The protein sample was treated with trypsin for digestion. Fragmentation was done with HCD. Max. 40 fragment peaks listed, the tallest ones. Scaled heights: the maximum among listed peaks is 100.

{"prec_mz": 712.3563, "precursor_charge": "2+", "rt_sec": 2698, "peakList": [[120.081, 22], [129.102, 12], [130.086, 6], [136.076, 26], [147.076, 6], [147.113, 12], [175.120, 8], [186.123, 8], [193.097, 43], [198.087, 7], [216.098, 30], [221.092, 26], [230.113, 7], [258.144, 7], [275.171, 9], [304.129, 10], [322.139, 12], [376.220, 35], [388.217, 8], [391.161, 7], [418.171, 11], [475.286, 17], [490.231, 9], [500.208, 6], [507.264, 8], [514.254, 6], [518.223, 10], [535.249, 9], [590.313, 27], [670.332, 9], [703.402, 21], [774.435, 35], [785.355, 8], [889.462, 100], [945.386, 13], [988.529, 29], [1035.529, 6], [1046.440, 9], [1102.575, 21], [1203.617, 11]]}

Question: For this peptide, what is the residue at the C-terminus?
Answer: The residue is lysine (K).

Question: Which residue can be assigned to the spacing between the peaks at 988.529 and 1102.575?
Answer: The observed gap, 114.046, agrees with the residue mass of asparagine (N), 114.043.

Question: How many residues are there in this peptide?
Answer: Its length is 13 residues.

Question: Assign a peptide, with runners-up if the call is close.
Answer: GYTNVDALDVTQK - very strong

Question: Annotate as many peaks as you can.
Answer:
y1 147.113
y2 275.171
y3 376.220
y4 475.286
y5 590.313
y6 703.402
y7 774.435
y8 889.462
y9 988.529
y10 1102.575
y11 1203.617
b2 221.092
b3 322.139
b5 535.249
y1-H2O 129.102
y1-NH3 130.086
y2-NH3 258.144
b3-H2O 304.129
b4-H2O 418.171
b5-NH3 518.223
a2 193.097
internal TN-H2O 198.087
internal TN 216.098
internal TQ 230.113
Y immonium 136.076

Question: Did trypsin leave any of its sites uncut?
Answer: No, none.

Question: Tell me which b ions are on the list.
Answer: b2, b3 and b5.